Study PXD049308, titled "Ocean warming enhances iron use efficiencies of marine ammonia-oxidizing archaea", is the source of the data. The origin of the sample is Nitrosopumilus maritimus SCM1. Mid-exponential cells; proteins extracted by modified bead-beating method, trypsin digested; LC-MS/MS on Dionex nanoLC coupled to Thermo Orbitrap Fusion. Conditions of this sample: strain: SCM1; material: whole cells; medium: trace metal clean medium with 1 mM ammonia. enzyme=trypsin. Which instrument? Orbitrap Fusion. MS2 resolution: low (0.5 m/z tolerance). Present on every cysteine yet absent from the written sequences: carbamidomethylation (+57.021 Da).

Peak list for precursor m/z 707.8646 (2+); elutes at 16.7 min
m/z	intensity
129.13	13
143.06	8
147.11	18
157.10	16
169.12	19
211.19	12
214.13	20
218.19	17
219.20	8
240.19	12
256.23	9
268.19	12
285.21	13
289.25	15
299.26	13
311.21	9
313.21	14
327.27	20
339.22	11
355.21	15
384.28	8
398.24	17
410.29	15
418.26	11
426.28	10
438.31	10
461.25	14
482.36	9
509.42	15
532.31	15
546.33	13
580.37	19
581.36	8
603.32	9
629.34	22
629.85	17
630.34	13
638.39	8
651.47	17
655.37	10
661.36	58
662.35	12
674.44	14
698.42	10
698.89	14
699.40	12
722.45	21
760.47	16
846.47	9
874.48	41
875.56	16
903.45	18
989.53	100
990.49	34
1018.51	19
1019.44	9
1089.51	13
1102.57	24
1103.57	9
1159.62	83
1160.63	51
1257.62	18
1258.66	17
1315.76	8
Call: VGVGLDNVDQEAAK
Confidence: 99%
Modified residues: none
Molecular formula: C59H99N17O23
Monoisotopic mass: 1413.7100 Da
Precursor mass error: +3.3 ppm
Explained intensity: 61%
Bond coverage: 13 of 13
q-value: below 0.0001
From protein: D-isomer specific 2-hydroxyacid dehydrogenase NAD-binding (Nmar_1258, A9A1H5)
Location: 74-87
Protein's organism: Nitrosopumilus maritimus
Stretches of unproven order: none
Interpreted peaks: 129.13 [a2 or y1-H2O], 147.11 [y1], 157.10 [b2], 218.19 [y2], 256.23 [b3], 285.21 [a4], 289.25 [y3], 313.21 [b4], 398.24 [a5], 418.26 [y4], 426.28 [b5], 546.33 [y5], 580.37 [y11 2+], 629.85 [y12 2+], 638.39 [b7-NH3], 655.37 [b7], 661.36 [y6], 662.35 [y6 isotope], 698.89 [precursor-H2O 2+], 760.47 [y7], 874.48 [y8], 875.56 [y8 isotope], 989.53 [y9], 990.49 [y9 isotope], 1102.57 [y10], 1103.57 [y10 isotope], 1159.62 [y11], 1160.63 [y11 isotope], 1258.66 [y12], 1315.76 [y13]